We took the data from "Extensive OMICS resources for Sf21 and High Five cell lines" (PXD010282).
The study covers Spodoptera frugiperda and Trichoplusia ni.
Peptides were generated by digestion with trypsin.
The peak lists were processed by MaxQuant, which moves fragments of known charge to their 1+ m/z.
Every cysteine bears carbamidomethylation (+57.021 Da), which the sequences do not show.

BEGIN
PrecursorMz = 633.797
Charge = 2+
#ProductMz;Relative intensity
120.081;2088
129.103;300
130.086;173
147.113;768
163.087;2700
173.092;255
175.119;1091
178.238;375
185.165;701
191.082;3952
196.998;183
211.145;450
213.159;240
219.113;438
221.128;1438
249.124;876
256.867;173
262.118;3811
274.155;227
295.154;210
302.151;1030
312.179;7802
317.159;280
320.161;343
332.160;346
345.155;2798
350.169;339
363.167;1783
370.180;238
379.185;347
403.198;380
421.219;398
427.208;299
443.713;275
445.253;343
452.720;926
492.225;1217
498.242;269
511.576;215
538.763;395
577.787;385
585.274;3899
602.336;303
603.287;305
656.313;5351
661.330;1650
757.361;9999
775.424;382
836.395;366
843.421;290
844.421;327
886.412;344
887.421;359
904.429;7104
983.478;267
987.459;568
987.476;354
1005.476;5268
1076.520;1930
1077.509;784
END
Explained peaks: 120.081: immonium F | 163.087: a_1 | 173.092: AT internal | 175.119: y_1 | 191.082: b_1 | 221.128: TF-CO internal | 249.124: TF internal | 262.118: b_2 | 295.154: y_2-NH3 | 302.151: ATF-H2O internal | 312.179: y_2 | 320.161: ATF internal | 332.160: TFT-H2O internal | 345.155: b_3-H2O | 350.169: TFT internal | 363.167: b_3 | 370.180: y_7-H2O^2 | 379.185: y_7^2 | 427.208: y_3 | 443.713: y_8-H2O^2 | 452.720: y_8^2 | 492.225: b_4-H2O | 498.242: y_4 | 538.763: y_10^2 | 585.274: y_5 | 656.313: y_6 | 757.361: y_7 | 886.412: y_8-H2O | 887.421: y_8-H2O isotope | 904.429: y_8 | 987.459: y_9-H2O | 1005.476: y_9 | 1076.520: y_10
Peptide candidates:
1) [+43.0058]-FATFTASADHR: 85%
2) other: 15%
Formula: C55H79N17O18 | Calculated mass: 1265.5789 Da | Explained intensity: 86% | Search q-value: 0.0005 | Source protein: dihydrolipoyllysine-residue acetyltransferase (LOC113507738, A0A7E5X265) | Organism: Trichoplusia ni